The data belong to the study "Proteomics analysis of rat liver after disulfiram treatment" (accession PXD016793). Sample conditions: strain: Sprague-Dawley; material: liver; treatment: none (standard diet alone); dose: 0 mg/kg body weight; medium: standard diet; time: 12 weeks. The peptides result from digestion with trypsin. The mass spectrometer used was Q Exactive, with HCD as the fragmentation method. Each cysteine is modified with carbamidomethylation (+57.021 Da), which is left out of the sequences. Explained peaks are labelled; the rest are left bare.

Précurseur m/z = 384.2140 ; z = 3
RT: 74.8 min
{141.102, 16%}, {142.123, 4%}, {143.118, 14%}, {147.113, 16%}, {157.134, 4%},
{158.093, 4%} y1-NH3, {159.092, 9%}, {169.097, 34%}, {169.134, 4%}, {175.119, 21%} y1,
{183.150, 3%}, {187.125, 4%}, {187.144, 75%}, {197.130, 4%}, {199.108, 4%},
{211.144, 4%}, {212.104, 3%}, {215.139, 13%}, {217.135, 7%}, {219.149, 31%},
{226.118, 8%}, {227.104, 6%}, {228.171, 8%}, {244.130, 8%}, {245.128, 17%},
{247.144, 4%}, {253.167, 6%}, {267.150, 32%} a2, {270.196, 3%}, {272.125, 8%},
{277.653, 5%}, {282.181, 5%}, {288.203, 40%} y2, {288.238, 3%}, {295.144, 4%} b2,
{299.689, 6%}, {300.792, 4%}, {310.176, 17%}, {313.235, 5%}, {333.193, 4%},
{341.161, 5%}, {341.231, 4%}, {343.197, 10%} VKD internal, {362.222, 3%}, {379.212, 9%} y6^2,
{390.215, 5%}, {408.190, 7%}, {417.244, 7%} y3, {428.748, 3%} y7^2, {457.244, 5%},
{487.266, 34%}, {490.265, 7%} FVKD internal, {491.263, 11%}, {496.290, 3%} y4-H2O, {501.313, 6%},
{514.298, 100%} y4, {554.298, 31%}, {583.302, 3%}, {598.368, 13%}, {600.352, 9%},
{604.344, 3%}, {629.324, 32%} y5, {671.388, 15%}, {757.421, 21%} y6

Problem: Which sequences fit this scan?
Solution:
1) FFVKDPEIR, 0.99

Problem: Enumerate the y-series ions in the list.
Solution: y1, y2, y3, y4, y5, y6 and y7.

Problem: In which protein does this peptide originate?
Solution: Alanine--glyoxylate aminotransferase (Agxt, P09139), residues 331 to 339.